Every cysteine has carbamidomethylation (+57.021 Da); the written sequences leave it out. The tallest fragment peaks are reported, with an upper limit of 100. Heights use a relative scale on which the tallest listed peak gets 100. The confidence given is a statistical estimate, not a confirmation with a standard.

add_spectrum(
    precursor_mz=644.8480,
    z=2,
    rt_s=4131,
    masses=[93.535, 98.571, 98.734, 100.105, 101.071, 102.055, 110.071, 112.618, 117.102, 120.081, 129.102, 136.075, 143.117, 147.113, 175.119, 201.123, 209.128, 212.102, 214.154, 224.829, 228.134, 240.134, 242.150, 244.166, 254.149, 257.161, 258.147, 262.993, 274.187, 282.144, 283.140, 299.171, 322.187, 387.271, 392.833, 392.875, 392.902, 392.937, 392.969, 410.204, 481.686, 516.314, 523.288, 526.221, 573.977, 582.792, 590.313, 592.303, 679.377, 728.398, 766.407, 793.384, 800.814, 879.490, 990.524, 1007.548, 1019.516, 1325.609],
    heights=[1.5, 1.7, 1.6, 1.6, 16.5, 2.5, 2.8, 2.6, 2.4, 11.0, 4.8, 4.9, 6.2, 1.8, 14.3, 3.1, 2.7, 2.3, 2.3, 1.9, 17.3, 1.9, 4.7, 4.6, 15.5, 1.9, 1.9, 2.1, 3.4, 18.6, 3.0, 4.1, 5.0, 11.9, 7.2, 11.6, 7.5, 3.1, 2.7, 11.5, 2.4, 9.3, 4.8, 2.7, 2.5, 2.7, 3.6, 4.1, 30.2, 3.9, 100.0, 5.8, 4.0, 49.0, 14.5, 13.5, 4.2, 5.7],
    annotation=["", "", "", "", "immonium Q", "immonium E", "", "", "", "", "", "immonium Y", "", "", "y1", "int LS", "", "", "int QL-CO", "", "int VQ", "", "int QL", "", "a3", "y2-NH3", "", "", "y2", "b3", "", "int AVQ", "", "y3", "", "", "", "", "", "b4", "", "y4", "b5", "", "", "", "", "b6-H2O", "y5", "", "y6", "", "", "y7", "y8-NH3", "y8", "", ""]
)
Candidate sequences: {"(pyro)-QAVQLSYELVR": 0.99}
Modified residues: cyclisation to pyroglutamate on the N-terminus; Precursor mass error: -0.7 ppm; Matched intensity: 73%; Bonds covered: 8 of 10; Residues the ladder does not order: Q1-V3

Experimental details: The sample was taken from Schistosoma mansoni. Recorded for this sample: material: esophageal fragment of adult worm; time: adult, 45 days after mouse infection. For digestion, trypsin was used. Note that the instrument was Q Exactive HF.